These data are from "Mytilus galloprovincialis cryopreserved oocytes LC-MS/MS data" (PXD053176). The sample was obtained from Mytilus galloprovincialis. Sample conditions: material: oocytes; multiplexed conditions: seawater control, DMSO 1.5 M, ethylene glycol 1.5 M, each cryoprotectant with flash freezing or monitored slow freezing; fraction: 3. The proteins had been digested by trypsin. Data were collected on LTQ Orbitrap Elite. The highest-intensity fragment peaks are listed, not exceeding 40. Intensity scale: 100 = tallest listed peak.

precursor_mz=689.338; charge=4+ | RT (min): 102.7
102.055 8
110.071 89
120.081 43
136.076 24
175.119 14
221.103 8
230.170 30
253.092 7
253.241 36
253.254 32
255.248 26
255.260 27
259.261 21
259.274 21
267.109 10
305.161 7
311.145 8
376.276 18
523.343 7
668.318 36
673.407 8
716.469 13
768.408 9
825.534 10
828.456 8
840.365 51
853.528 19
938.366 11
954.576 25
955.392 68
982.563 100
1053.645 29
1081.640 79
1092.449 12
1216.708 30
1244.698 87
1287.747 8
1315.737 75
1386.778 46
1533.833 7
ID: (tmt)-K(tmt)EHEVYAAFEHN(deam)GDMTNFR
Confidence: very strong
Competing matches: none
Mods: a TMT 6/10/11-plex tag on the N-terminus, a TMT 6/10/11-plex tag on K1 and deamidation on N12
Molecular formula: C116[13C]8H182N30[15N]2O37S
Matched intensity: 80%
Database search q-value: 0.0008
Assignments: [(175.119, "y1+"), (668.318, "y5+"), (840.365, "y7+"), (955.392, "y8+"), (1092.449, "y9+"), (716.469, "b2+"), (853.528, "b3+"), (982.563, "b4+"), (1081.640, "b5+"), (1244.698, "b6+"), (1315.737, "b7+"), (1386.778, "b8+"), (1533.833, "b9+"), (305.161, "y2-NH3+"), (938.366, "y8-NH3+"), (825.534, "a3+"), (954.576, "a4+"), (1053.645, "a5+"), (1216.708, "a6+"), (1287.747, "a7+"), (253.092, "int HN(deam)"), (267.109, "int EH"), (102.055, "Imm-E"), (110.071, "Imm-H"), (120.081, "Imm-F"), (136.076, "Imm-Y"), (230.170, "cleaved tag")]